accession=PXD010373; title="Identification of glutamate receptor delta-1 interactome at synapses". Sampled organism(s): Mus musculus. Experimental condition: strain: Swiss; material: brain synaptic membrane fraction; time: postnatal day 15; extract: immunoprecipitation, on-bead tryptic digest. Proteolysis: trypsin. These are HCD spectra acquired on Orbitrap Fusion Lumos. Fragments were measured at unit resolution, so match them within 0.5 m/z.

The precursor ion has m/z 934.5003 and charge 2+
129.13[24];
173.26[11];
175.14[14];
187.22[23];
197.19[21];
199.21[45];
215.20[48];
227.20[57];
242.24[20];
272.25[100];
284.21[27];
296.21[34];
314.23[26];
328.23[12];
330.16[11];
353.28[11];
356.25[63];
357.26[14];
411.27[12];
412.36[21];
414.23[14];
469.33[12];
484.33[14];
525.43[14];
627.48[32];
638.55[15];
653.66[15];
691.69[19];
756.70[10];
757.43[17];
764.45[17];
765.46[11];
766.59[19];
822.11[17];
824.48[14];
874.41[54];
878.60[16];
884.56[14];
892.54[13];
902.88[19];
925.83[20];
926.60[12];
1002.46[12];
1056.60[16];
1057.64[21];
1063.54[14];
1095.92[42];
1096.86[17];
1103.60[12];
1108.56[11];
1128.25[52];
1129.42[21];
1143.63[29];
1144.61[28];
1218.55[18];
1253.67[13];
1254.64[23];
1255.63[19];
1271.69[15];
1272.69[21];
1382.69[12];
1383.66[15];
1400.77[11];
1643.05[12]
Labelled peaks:
- y2, 284.21
- y3, 412.36
- y4, 525.43
- y5, 638.55
- y7, 884.56
- y9, 1056.60
- y10, 1143.63
- y11, 1271.69
- b2, 227.20
- b3, 356.25
- b4, 469.33
- y1-H2O, 129.13
- y11-H2O, 1253.67
- y11-NH3, 1254.64
- y11-H2O++, 627.48
- y12-NH3, 1382.69
- a2, 199.21
- a3, 328.23
- p-H2O++, 925.83
- b3 isotope, 357.26
- y11-NH3 isotope, 1255.63
Likeliest peptide: ILELQQSGDMDILKHK
Probability correct: 99%
PTMs: none
Calculated monoisotopic mass: 1866.9873 Da
Precursor error: -0.7 ppm
Matched intensity: 35%
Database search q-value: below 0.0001
Organism: Mus musculus
Precursor neutral mass: 1866.986 Da
Stretches of unproven order: G8-D9, M10-D11, H15-K16